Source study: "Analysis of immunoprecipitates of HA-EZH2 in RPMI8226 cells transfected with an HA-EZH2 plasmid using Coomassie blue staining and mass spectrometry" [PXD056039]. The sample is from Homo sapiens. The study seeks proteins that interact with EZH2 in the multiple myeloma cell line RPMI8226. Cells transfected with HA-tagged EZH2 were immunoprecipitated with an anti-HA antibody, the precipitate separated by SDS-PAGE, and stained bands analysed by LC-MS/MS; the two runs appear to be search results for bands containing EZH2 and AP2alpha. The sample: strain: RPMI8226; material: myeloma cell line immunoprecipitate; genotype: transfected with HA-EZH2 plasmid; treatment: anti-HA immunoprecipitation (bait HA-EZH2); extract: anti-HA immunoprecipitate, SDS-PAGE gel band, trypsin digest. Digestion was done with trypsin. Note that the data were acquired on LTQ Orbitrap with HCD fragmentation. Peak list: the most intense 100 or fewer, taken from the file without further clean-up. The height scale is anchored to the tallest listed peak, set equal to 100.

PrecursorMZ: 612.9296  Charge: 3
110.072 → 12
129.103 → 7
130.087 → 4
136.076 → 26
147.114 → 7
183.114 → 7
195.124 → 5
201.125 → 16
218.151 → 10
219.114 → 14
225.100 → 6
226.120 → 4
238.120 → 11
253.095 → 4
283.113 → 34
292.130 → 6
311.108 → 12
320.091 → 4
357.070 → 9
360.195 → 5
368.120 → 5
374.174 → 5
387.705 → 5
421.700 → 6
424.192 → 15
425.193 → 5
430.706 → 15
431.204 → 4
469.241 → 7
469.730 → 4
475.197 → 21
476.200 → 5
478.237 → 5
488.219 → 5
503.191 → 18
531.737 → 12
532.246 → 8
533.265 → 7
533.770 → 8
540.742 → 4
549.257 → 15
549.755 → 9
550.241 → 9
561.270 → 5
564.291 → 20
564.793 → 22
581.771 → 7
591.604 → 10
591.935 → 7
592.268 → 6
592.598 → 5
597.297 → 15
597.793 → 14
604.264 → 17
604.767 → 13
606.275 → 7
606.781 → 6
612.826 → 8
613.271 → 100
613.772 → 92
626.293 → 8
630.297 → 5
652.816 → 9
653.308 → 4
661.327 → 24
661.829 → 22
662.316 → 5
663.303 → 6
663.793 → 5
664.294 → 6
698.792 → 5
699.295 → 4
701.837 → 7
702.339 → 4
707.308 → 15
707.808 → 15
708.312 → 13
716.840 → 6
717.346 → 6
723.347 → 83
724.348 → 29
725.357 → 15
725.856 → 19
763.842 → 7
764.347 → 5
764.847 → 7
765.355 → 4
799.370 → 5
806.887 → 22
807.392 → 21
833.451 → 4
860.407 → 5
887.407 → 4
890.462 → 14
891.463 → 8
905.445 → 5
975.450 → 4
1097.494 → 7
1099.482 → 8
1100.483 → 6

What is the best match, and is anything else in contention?
M(ox)YLSN(deam)NPNSHTDNNAK 85% / M(ox)YLSNN(deam)PNSHTDNNAK 10%
Same sequence; the site is what is uncertain.

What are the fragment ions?
147.11	y1
218.15	y2
561.27	y5
662.32	y6
799.37	y7
1097.49	y10
549.26	y10²⁺
606.28	y11²⁺
663.79	y12²⁺
707.31	y13²⁺
763.84	y14²⁺
311.11	b2
424.19	b3
129.10	y1-H2O
130.09	y1-NH3
201.13	y2-NH3
540.74	y10-NH3²⁺
698.79	y13-NH3²⁺
360.20	b3-CH4SO
283.11	a2
591.60	prec-CH4SO³⁺
110.07	imm H
136.08	imm Y
425.19	b3 iso1
549.76	y10²⁺ iso1
591.94	prec-CH4SO³⁺ iso1
592.27	prec-CH4SO³⁺ iso2
592.60	prec-CH4SO³⁺ iso3
606.78	y11²⁺ iso1
664.29	y12²⁺ iso1
699.30	y13-NH3²⁺ iso1
707.81	y13²⁺ iso1
708.31	y13²⁺ iso2
764.35	y14²⁺ iso1
764.85	y14²⁺ iso2
765.36	y14²⁺ iso3

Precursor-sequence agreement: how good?
The expected m/z is 612.9321, making the error -4.1 ppm.

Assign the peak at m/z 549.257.
The peak at m/z 549.257 belongs to y10²⁺, i.e. the last 10 residues (PNSHTDNNAK), charge 2+.